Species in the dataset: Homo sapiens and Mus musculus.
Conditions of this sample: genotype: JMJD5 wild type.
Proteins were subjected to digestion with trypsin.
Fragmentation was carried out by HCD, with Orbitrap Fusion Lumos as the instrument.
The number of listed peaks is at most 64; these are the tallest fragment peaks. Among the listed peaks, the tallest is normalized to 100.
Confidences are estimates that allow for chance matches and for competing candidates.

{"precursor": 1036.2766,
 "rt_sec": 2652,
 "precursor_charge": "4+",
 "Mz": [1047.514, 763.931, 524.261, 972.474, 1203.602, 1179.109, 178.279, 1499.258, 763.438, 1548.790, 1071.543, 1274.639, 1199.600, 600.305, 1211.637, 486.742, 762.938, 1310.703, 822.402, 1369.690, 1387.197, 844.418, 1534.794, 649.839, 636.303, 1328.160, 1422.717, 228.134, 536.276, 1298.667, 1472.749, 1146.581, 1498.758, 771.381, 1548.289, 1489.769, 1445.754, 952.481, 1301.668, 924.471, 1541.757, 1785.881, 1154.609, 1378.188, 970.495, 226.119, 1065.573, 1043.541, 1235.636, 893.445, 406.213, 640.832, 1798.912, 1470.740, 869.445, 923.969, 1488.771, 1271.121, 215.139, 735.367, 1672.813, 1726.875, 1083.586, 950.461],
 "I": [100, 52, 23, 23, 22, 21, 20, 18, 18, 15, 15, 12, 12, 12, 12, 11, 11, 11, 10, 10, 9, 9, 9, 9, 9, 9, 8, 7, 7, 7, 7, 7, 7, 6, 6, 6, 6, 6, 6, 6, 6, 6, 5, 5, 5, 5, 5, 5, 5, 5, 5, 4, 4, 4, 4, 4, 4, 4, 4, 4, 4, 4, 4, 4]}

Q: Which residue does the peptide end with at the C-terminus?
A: Lysine, written K.

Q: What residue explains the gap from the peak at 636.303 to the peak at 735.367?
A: A difference of 99.064 is observed; it matches valine (V), residue mass 99.068.

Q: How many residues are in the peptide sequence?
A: It contains 39 residues.

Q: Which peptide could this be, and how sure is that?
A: EIRESTGAQVQVAGDMLPNSTERAITIAGVPQSVTEC(cam)VK - almost certain

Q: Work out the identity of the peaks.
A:
a2: 215.14
internal-PQ: 226.12
internal-QV: 228.13
y3: 406.21
b9++: 486.74
y9++: 524.26
b10++: 536.28
b11++: 600.31
y5: 636.30
b12-H2O++: 640.83
b12++: 649.84
y6: 735.37
b15++: 771.38
y7: 822.40
b8: 844.42
b17++: 893.45
y8: 950.46
b9: 972.47
a10: 1043.54
y9: 1047.51
b10: 1071.54
y10: 1146.58
y22++: 1179.11
b11: 1199.60
y11: 1203.60
b24++: 1271.12
y12: 1274.64
b12: 1298.67
b26++: 1378.19
y26++: 1387.20
y27++: 1422.72
y14: 1488.77
y14 isotope: 1489.77
b29++: 1498.76
b29++ isotope: 1499.26
b15: 1541.76
b30++: 1548.29
b30++ isotope: 1548.79
b17: 1785.88
y35-H2O++: 1798.91

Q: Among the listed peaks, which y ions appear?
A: y3, y5, y6, y7, y8, y9, y10, y11, y12, y14, y22, y26 and y27.